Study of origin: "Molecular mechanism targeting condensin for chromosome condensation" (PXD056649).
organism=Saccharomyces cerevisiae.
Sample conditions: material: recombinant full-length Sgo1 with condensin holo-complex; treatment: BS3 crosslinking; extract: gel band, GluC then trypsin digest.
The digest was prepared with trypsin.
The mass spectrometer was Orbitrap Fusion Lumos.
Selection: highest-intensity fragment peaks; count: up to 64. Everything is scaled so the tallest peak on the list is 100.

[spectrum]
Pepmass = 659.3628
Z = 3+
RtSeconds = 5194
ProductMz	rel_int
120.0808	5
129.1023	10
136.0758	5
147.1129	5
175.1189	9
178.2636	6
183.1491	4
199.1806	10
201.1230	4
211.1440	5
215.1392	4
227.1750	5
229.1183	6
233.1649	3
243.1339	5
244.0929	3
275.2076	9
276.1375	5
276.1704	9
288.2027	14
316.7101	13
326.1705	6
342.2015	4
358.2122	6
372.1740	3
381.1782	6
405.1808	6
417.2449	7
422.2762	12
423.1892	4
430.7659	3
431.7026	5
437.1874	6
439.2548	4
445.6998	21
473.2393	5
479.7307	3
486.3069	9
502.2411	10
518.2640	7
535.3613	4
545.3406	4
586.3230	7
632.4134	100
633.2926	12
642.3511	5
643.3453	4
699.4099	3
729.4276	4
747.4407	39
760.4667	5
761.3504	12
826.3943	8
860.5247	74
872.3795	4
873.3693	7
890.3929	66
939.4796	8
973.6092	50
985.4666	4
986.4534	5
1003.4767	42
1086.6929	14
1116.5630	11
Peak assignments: y5 (632.4134), y7 (860.5247), b7 (890.3929), y8 (973.6092), b8 (1003.4767), y6 (747.4407), b7^2 (445.6998), y9 (1086.6929), y5^2 (316.7101), b5 (633.2926), y3 (422.2762), b6 (761.3504), b9 (1116.5630), int. LI-CO (199.1806), b8^2 (502.2411), y1-H2O (129.1023), y2 (275.2076), int. PLFK (486.3069), int. FK (276.1704), b8-CH4SO (939.4796), b7-CH4SO (826.3943), b7-NH3 (873.3693), b4 (518.2640), b6^2 (381.1782), int. IDP (326.1705), int. PLF (358.2122), int. LD (229.1183), b3 (405.1808), b7-NH3^2 (437.1874), int. LI (227.1750), y1 (147.1129), b2 (276.1375), b8-NH3 (986.4534), int. EL (243.1339), int. DPLF (473.2393), imm F (120.0808), int. PL (211.1440), b7-H2O (872.3795), int. LD-CO (201.1230), b8-H2O (985.4666), int. EL-CO (215.1392), int. IID (342.2015), int. IIDP (439.2548), y4 (535.3613), int. PL-CO (183.1491), y6-H2O (729.4276), int. DQ (244.0929), b6-H2O^2 (372.1740), y7^2 (430.7659)
Peptide: M(ox)KELDQELIIDPLFKK (firm, 99%)
Chemical formula: C90H150N20O27S
Error: -1.7 ppm
Backbone bonds with an ion: 14 of 15
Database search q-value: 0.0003
Protein match: Condensin complex subunit 2 (BRN1, P38170)
Residues: 175-190
Taxon: Saccharomyces cerevisiae